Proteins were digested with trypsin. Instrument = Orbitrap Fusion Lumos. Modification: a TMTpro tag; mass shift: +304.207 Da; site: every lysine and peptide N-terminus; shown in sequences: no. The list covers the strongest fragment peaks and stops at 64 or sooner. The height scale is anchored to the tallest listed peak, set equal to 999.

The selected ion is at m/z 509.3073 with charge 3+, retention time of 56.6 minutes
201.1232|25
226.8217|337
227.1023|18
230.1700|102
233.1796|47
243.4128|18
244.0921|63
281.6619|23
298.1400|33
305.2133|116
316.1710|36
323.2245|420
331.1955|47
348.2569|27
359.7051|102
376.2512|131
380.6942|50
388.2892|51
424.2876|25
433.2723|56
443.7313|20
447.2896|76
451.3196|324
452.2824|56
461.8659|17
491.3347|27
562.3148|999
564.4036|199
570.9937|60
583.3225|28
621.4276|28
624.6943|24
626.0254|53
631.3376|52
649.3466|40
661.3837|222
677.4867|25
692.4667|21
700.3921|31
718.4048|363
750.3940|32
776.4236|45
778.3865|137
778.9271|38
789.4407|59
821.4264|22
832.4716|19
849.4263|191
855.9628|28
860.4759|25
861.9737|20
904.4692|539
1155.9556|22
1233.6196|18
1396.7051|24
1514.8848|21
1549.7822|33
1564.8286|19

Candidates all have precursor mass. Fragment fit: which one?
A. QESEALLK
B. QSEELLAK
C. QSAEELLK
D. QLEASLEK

Answer: A, QESEALLK. Number of matched b and y ions: 8 for A, 4 for B, 5 for C and 2 for D.

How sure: 0.99
Marked peaks: whole tag = 305.2133; b1 = 433.2723; y1 = 451.3196; b2 = 562.3148; y2 = 564.4036; b3-H2O = 631.3376; b3 = 649.3466; y3 = 677.4867; a4 = 750.3940; b4 = 778.3865; a5 = 821.4264; b5 = 849.4263